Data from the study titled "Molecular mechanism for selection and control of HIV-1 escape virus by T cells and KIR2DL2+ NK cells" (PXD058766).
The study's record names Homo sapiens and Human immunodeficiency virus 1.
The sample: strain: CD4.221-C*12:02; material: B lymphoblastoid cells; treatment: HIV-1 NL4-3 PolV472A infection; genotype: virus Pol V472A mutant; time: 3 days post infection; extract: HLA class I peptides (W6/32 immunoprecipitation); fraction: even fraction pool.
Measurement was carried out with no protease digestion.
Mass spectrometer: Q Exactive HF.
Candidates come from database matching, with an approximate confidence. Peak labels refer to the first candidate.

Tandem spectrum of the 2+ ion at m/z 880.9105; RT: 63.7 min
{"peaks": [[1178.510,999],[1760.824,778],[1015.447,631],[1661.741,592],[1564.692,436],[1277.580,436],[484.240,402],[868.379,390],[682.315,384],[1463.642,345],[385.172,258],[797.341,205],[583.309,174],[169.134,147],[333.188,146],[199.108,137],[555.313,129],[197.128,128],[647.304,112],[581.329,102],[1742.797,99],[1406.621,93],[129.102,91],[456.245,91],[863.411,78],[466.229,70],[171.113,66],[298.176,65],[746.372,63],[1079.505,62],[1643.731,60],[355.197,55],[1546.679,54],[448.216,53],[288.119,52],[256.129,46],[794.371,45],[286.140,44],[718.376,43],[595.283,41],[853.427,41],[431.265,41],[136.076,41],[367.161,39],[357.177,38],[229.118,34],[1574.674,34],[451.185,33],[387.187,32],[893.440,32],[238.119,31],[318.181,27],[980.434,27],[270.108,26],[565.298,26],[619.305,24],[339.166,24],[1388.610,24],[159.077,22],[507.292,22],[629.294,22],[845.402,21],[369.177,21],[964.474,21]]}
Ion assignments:
mz,ion
333.19,y3+
448.22,y4+
595.28,y5+
682.32,y6+
797.34,y7+
868.38,y8+
1015.45,y9+
1178.51,y10+
1277.58,y11+
1406.62,y12+
1463.64,y13+
1564.69,y14+
1661.74,y15+
197.13,b2+
298.18,b3+
355.20,b4+
484.24,b5+
583.31,b6+
746.37,b7+
893.44,b8+
964.47,b9+
1079.51,b10+
159.08,y2-H2O+
1388.61,y12-H2O+
1546.68,y14-H2O+
1643.73,y15-H2O+
466.23,b5-H2O+
565.30,b6-H2O+
169.13,a2+
456.25,a5+
555.31,a6+
718.38,a7+
171.11,PT-CO internal
199.11,PT internal
229.12,EV internal
238.12,PTG-H2O internal
256.13,PTG internal
270.11,TGE-H2O internal
286.14,GEV internal
288.12,TGE internal
385.17,PTGE internal
387.19,TGEV internal
647.30,PTGEVY internal
136.08,immonium Y
Ranked matches:
1. VPTGEVYFADSFDRGT | confident
Modified residues: none
Elemental formula: C79H113N19O27
Calculated monoisotopic mass: 1759.8053 Da
Explained intensity: 82%
Backbone bonds with an ion: 13 of 15
Protein match: Calnexin (CANX, P27824)